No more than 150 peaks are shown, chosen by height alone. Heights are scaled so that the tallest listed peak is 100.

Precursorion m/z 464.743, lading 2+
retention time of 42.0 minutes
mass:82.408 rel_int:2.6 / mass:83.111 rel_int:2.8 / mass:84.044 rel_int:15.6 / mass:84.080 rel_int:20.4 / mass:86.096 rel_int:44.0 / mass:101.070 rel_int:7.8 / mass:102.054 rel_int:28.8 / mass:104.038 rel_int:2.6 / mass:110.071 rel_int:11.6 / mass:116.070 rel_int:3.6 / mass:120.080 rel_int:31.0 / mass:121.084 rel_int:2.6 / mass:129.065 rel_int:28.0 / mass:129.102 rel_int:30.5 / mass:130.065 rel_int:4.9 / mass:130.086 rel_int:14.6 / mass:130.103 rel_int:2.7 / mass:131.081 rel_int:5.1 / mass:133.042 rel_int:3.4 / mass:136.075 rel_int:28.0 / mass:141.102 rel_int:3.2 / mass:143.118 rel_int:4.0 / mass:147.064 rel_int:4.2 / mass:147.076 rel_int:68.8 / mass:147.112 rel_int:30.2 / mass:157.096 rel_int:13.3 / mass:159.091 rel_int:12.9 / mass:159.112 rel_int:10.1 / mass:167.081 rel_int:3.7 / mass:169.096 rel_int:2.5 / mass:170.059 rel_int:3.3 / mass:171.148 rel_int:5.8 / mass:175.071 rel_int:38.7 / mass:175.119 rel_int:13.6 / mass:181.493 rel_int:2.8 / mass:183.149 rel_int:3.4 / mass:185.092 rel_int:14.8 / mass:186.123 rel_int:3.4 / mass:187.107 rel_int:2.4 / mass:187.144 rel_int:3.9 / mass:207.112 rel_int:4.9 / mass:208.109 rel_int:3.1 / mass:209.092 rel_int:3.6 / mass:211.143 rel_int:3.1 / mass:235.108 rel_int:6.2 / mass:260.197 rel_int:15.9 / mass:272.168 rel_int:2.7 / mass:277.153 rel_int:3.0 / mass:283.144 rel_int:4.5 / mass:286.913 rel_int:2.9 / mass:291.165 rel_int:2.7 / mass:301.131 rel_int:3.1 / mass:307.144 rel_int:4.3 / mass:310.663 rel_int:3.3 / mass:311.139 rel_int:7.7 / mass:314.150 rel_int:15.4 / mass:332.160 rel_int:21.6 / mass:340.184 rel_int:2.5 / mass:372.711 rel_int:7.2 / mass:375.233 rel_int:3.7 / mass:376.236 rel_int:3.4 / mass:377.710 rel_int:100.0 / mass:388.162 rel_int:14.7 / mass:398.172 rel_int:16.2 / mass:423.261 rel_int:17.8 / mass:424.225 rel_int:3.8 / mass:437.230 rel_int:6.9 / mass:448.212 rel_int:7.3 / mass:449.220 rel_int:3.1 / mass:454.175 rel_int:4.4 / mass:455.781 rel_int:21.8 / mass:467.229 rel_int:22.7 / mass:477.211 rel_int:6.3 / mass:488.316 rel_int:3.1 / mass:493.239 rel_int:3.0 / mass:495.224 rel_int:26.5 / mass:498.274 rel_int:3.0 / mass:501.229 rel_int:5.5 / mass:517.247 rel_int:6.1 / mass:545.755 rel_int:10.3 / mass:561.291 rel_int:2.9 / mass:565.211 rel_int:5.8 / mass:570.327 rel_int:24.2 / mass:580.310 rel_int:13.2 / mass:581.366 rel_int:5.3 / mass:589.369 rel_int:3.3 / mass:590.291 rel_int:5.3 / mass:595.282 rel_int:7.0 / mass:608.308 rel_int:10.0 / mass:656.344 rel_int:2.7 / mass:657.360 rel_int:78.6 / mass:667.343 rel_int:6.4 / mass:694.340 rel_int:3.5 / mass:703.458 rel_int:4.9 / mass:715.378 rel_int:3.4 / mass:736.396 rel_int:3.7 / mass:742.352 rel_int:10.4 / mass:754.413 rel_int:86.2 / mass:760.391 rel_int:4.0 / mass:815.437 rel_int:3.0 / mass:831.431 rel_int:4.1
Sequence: SSPSFYLK
Est. probability: 99%
Alternative assignments: none in contention
Monoisotopic mass: 927.4702 Da
Bonds covered: 6 of 7
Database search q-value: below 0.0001
Protein: C3H1-type domain-containing protein (TGME49_247450, A0A125YQ84)
Residues: 1499-1506
Species: Toxoplasma gondii
Precursor neutral mass: 927.471 Da
Order not fixed by the main ion series: none
Identified fragments: Imm-K-NH3 at 84.080, Imm-L/I at 86.096, Imm-F at 120.080, Imm-F M+1 at 121.084, y1-H2O at 129.102, y1-NH3 at 130.086, y1-H2O M+1 at 130.103, Imm-Y at 136.075, a2 at 147.076, y1 at 147.112, int SP-CO at 157.096, int SP-H2O at 167.081, b2 at 175.071, int SP at 185.092, int SF-CO at 207.112, int SF at 235.108, y2 at 260.197, y4-NH3(2+) at 277.153, int FY-CO at 283.144, int FY at 311.139, int PSF-H2O at 314.150, int PSF at 332.160, y6(2+) at 377.710, int SFY at 398.172, y3 at 423.261, int FYL at 424.225, int PSFY at 495.224, y4 at 570.327, int PSFYL at 608.308, y5 at 657.360, y6-H2O at 736.396, y6 at 754.413

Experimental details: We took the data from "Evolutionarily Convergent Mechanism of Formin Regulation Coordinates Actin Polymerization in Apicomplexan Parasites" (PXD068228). Taxonomy: Toxoplasma gondii ME49. Experimental condition: strain: ME49; extract: in-gel tryptic digest. The protease here was trypsin. The mass spectrometer used for acquisition was Orbitrap Eclipse.